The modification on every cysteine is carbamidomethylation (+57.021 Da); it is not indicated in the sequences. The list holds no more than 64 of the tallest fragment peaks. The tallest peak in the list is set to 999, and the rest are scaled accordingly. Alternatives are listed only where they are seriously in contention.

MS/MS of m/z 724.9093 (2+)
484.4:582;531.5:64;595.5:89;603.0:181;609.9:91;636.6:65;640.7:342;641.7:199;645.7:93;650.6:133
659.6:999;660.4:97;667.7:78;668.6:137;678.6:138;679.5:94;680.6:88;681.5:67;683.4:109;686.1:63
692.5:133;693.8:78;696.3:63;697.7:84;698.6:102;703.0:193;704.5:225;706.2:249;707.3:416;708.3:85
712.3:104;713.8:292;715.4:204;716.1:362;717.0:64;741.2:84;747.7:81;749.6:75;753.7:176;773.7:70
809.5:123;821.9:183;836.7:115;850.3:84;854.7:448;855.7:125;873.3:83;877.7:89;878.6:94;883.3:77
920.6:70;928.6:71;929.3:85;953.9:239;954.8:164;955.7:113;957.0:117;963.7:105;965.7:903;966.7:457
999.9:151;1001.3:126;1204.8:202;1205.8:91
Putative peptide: SSTGYVTLRPAALL (confident, 99%)
Monoisotopic mass: 1447.8035 Da; Precursor mass error: +0.4 ppm; Explained intensity: 49%; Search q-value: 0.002; Measured neutral mass: 1447.804 Da; Cleavage: one end was not made by the enzyme; Residues the ladder does not order: S1-Y5, P10-A12
Annotation:
484.4:582 [y5];531.5:64 [unknown];595.5:89 [b6];603.0:181 [unknown];609.9:91 [unknown];636.6:65 [unknown];640.7:342 [y6];641.7:199 [unknown];645.7:93 [unknown];650.6:133 [unknown]
659.6:999 [b13++];660.4:97 [unknown];667.7:78 [unknown];668.6:137 [unknown];678.6:138 [unknown];679.5:94 [unknown];680.6:88 [unknown];681.5:67 [unknown];683.4:109 [unknown];686.1:63 [unknown]
692.5:133 [unknown];693.8:78 [unknown];696.3:63 [unknown];697.7:84 [unknown];698.6:102 [unknown];703.0:193 [unknown];704.5:225 [unknown];706.2:249 [unknown];707.3:416 [unknown];708.3:85 [unknown]
712.3:104 [unknown];713.8:292 [unknown];715.4:204 [unknown];716.1:362 [precursor-H2O++];717.0:64 [unknown];741.2:84 [unknown];747.7:81 [unknown];749.6:75 [unknown];753.7:176 [y7];773.7:70 [unknown]
809.5:123 [b8];821.9:183 [unknown];836.7:115 [y8-H2O];850.3:84 [unknown];854.7:448 [y8];855.7:125 [y8 isotope];873.3:83 [unknown];877.7:89 [unknown];878.6:94 [unknown];883.3:77 [unknown]
920.6:70 [unknown];928.6:71 [unknown];929.3:85 [unknown];953.9:239 [y9];954.8:164 [y9 isotope];955.7:113 [unknown];957.0:117 [unknown];963.7:105 [unknown];965.7:903 [b9];966.7:457 [b9 isotope]
999.9:151 [unknown];1001.3:126 [unknown];1204.8:202 [b12];1205.8:91 [b12 isotope]

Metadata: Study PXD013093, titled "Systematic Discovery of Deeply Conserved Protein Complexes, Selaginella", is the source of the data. Sampled organism(s): Selaginella moellendorffii. Recorded for this sample: run type: fraction series; material: green tissue; extract: native protein extract, size exclusion chromatography; fraction: SEC fraction 33. Protein cleavage by trypsin. Spectra from Orbitrap Fusion Lumos. Fragments were measured at unit resolution, so match them within 0.5 m/z.